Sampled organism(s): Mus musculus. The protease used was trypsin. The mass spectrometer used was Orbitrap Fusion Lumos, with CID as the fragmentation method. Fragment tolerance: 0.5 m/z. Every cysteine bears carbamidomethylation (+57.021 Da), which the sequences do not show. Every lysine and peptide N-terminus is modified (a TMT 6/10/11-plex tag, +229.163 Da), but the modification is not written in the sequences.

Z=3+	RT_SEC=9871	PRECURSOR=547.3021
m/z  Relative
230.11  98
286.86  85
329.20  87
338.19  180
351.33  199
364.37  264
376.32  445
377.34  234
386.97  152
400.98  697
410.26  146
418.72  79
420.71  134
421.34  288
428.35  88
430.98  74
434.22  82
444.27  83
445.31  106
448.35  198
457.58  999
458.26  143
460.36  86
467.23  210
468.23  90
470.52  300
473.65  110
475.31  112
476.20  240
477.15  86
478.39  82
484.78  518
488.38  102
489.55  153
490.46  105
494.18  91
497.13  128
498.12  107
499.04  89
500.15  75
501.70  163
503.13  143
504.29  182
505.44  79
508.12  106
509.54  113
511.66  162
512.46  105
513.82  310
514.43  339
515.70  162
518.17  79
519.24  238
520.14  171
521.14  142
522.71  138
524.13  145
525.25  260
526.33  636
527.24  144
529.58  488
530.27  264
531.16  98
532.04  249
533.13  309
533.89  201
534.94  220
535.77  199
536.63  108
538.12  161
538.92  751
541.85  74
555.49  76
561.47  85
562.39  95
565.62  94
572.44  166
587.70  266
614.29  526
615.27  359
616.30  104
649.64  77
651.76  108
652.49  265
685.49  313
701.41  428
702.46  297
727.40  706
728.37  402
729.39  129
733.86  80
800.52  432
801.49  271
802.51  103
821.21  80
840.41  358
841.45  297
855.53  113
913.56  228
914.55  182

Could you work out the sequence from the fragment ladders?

Taking the precursor at m/z 547.3021 with its charge of 3+, we get a neutral mass of 1638.884 Da.

y series, C-terminal residue first, counted from water plus a proton (19.018):
y2 338.19: +319.17 = a gap that could be R + Y
y3 467.23: +129.04 = E
y4 614.29: +147.06 = a mass that would fit F, or M(+15.99)
y5 727.40: +113.11 = L/I
y6 840.41: +113.01 = L/I
The whole peptide (MH+) lies 799.48 above the last y ion, matching an unresolved gap

b-ion ladder, read starting at the N-terminus, from a single proton (1.007):
b2 444.27: +443.26 = a gap that could be D + V, or L/I + T, after taking off the terminal +229.16
b3 572.44: +128.17 = Q
b4 701.41: +128.97 = E
b5 800.52: +99.11 = V
b6 913.56: +113.04 = L/I

What the steps support is [443.26 Da]QEVLL[147.06 Da]E[319.17 Da]; they leave the rest open. Any L could be I.

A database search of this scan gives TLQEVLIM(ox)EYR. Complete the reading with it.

(tmt)-TL accounts for the 443.26 gap (calc. 443.295).
M(ox) accounts for the 147.06 gap (calc. 147.035).
YR accounts for the 319.17 gap (calc. 319.164).
Total: 1638.885 Da calculated, 1638.884 Da from the precursor.

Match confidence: 0.99
Identified fragments:
- 457.58: b6^2
- 727.40: y5
- 400.98: b5^2
- 614.29: y4
- 800.52: b5
- 701.41: b4
- 728.37: y5+i
- 840.41: y6
- 513.82: b7^2
- 470.52: y7^2
- 801.49: b5+i
- 364.37: y5^2
- 913.56: b6
- 534.94: y8^2
- 467.23: y3
- 338.19: y2
- 572.44: b3
- 420.71: y6^2
- 468.23: y3+i
- 444.27: b2
- 555.49: b3-NH3